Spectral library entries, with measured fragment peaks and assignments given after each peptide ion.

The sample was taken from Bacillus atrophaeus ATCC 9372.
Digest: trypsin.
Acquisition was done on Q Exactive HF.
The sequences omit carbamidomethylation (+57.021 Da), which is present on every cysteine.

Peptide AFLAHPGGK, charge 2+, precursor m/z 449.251
70.0655   401 [P immonium]
84.0813   210 [K-NH3 immonium]
86.0968   469 [L/I immonium]
98.9844   153
106.9735   93
110.0714   217 [H immonium]
120.0807   999 [F immonium]
122.0281   96
122.4247   91
129.1019   308 [y1-H2O]
141.1016   213
169.0961   121
187.1444   518
191.1175   954 [a2]
219.1117   350 [b2]
233.1627   142
322.1854   161 [int(LAH)]
337.1125   210
355.1207   300
357.2083   102
358.2066   854 [y4]
361.0245   152
363.0229   168
495.2629   152 [y5]
566.3094   424
567.2951   127
679.3848   353 [y7]
681.3612   140
Chance of being right: 0.99